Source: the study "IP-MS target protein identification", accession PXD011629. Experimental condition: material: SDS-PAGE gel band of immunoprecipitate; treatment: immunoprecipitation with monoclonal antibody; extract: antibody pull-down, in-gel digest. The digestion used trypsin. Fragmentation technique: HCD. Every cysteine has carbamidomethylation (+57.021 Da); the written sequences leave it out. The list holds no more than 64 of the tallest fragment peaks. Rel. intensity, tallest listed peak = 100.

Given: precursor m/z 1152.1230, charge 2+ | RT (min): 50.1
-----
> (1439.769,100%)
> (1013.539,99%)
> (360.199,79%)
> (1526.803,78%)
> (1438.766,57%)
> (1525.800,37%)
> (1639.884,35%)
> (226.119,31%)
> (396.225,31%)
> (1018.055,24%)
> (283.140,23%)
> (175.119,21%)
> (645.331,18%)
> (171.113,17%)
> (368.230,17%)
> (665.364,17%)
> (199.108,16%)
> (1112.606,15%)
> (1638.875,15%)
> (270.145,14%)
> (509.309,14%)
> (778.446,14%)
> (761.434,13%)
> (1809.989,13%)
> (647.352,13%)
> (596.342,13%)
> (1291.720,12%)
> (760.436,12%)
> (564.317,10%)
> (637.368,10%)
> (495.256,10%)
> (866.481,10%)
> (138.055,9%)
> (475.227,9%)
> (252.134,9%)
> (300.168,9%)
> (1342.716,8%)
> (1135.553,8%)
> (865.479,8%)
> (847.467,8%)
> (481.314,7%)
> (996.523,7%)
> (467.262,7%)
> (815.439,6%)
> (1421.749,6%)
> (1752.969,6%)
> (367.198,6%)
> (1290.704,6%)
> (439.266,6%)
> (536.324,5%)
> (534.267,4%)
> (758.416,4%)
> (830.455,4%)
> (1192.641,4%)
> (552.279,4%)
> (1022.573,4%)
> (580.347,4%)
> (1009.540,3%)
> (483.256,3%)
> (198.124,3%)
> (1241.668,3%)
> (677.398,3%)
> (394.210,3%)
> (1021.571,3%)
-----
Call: TPAPQGLLSPTQVPTGLGLDGQR, probability 99%
Elemental formula: C100H167N29O33
Calculated mass: 2302.2281 Da
Explained intensity: 63%
Bond coverage: 16 of 22
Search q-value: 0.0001
Protein's organism: Homo sapiens
Precursor neutral mass: 2302.231 Da
Order not fixed by the main ion series: T1-P2, P10-Q12, P14-T15, G18-L19, G21-Q22
Peak assignments:
-----
> (1439.769,100%) = n/a
> (1013.539,99%) = y10
> (360.199,79%) = y3
> (1526.803,78%) = n/a
> (1438.766,57%) = y14
> (1525.800,37%) = y15
> (1639.884,35%) = n/a
> (226.119,31%) = int. PQ
> (396.225,31%) = int. PQGL
> (1018.055,24%) = n/a
> (283.140,23%) = int. PQG
> (175.119,21%) = y1
> (645.331,18%) = y6
> (171.113,17%) = a2
> (368.230,17%) = n/a
> (665.364,17%) = b7
> (199.108,16%) = b2
> (1112.606,15%) = y11
> (1638.875,15%) = y16
> (270.145,14%) = b3
> (509.309,14%) = int. PQGLL
> (778.446,14%) = b8
> (761.434,13%) = n/a
> (1809.989,13%) = n/a
> (647.352,13%) = b7-H2O
> (596.342,13%) = int. PQGLLS
> (1291.720,12%) = n/a
> (760.436,12%) = b8-H2O
> (564.317,10%) = int. PAPQGL
> (637.368,10%) = a7
> (495.256,10%) = b5
> (866.481,10%) = n/a
> (138.055,9%) = n/a
> (475.227,9%) = y4
> (252.134,9%) = b3-H2O
> (300.168,9%) = n/a
> (1342.716,8%) = n/a
> (1135.553,8%) = n/a
> (865.479,8%) = b9
> (847.467,8%) = b9-H2O
> (481.314,7%) = n/a
> (996.523,7%) = n/a
> (467.262,7%) = a5
> (815.439,6%) = y8
> (1421.749,6%) = y14-NH3
> (1752.969,6%) = n/a
> (367.198,6%) = b4
> (1290.704,6%) = b13
> (439.266,6%) = n/a
> (536.324,5%) = n/a
> (534.267,4%) = b6-H2O
> (758.416,4%) = y7
> (830.455,4%) = n/a
> (1192.641,4%) = n/a
> (552.279,4%) = b6
> (1022.573,4%) = n/a
> (580.347,4%) = n/a
> (1009.540,3%) = n/a
> (483.256,3%) = n/a
> (198.124,3%) = int. PQ-CO
> (1241.668,3%) = n/a
> (677.398,3%) = n/a
> (394.210,3%) = int. PAPQ
> (1021.571,3%) = n/a
-----